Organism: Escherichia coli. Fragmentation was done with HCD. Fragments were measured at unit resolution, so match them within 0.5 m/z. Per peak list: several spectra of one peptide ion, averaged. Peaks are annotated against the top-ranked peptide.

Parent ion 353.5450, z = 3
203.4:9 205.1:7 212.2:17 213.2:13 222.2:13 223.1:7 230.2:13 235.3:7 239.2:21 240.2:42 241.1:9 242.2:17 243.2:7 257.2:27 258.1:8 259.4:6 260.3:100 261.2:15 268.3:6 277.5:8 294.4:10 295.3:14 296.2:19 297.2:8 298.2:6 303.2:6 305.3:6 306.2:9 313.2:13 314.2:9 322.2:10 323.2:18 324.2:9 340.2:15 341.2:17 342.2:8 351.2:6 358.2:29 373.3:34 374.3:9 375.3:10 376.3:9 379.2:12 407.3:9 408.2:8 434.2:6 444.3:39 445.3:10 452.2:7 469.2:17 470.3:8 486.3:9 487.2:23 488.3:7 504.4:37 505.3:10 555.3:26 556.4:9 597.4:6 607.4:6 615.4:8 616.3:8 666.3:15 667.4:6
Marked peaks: 260.3 y2 +LK; 373.3 y3 +L; 444.3 y4 +A; 351.2 y6++ +EQ; 257.2 b2 +KQ; 358.2 b3 +T; 487.2 b4 +E; 615.4 b5 +Q; 242.2 y2-H2O; 239.2 b2-H2O; 240.2 b2-NH3; 340.2 b3-H2O; 341.2 b3-NH3; 597.4 b5-H2O; 374.3 y3 M+1; 445.3 y4 M+1; 488.3 b4 M+1
Leading candidate: KQTEQALLK
Reliability: almost certain, 99%
Modified residues: none | Chemical formula: C46H83N13O15 | Monoisotopic mass: 1057.6132 Da | Protein: Protein HemY (hemY, P0ACB7) | Protein's organism: Escherichia coli | Stretches of unproven order: K1-Q2, L8-K9